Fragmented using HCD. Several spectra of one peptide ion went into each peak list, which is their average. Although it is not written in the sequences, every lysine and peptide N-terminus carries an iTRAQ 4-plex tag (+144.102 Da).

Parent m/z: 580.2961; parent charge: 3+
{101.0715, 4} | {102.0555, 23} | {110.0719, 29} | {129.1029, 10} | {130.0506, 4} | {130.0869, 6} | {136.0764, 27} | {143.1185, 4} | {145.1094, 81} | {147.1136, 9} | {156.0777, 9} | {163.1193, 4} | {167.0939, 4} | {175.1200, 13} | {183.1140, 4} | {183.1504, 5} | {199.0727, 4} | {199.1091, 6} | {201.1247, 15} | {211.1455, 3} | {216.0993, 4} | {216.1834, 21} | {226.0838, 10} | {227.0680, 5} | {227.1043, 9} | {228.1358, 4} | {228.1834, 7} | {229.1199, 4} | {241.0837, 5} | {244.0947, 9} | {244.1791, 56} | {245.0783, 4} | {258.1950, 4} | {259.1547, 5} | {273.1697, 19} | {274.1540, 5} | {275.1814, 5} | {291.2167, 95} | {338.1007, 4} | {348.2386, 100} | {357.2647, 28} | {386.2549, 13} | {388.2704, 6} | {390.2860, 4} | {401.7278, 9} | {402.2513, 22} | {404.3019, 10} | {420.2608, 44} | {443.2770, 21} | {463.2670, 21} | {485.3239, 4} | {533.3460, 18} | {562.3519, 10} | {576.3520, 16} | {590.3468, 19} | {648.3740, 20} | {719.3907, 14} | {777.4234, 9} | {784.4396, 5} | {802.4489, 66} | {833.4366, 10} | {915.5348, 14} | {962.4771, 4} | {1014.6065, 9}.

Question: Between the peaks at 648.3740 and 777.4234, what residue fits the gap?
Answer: They sit 129.0494 apart, and that matches glutamate (E) (residue mass 129.0426).

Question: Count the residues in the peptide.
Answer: The peptide is 12 residues long.

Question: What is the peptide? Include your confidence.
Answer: QIGFENEEDIEK
P(correct): 99%

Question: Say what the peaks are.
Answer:
y1	291.2167
tag ion	145.1094
y2	420.2608
imm E	102.0555
y2-H2O	402.2513
b3	443.2770
y4	648.3740
b4	590.3468
b1	273.1697
y3	533.3460
b5	719.3907
b2	386.2549
a4	562.3519
b6	833.4366
y5	777.4234
b7	962.4771
imm Q	101.0715

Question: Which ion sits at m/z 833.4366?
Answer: The signal at m/z 833.4366 corresponds to b6, namely the first 6 residues (QIGFEN), charge 1+.